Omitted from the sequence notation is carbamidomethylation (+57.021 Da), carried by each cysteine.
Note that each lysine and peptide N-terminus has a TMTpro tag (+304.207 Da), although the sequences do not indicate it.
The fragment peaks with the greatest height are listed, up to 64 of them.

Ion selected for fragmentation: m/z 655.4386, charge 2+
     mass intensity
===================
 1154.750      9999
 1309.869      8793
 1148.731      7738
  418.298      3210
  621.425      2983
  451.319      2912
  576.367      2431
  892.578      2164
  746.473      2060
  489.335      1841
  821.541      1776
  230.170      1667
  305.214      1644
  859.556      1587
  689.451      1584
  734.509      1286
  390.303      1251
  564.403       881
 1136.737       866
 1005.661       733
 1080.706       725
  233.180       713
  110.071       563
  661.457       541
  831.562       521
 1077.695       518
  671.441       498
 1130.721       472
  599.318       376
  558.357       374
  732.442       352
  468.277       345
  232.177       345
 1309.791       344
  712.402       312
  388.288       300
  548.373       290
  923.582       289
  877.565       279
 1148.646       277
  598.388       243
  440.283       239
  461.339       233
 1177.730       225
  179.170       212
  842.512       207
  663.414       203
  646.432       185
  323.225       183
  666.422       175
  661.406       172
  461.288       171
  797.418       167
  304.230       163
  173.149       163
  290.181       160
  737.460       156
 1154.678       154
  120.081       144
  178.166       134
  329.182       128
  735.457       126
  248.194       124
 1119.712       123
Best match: LASLGLK
Probability: 0.80
Other candidates: LASLGIK, probability 0.10; LASIGIK, probability 0.10
I/L variants: identical fragment masses.
Ions assigned under the best match: 305.214 is whole tag | 329.182 is internal-ASLG | 390.303 is a1 | 418.298 is b1 | 451.319 is y1 | 461.339 is a2 | 489.335 is b2 | 548.373 is a3 | 558.357 is b3-H2O | 564.403 is y2 | 576.367 is b3 | 621.425 is y3 | 646.432 is prec-H2O^2+ | 661.457 is a4 | 671.441 is b4-H2O | 689.451 is b4 | 734.509 is y4 | 746.473 is b5 | 821.541 is y5 | 831.562 is a6 | 859.556 is b6 | 892.578 is y6 | 1309.869 is prec

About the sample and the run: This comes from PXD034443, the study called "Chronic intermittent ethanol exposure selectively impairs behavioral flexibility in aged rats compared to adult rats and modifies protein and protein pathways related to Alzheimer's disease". Derived from Rattus norvegicus. Experimental condition: material: hippocampus; time: young adult (8 weeks old at start); tmt mix: ethanol gavage and water gavage rats; fraction: 24. The peptides result from digestion with trypsin. Instrument of acquisition: Q Exactive HF.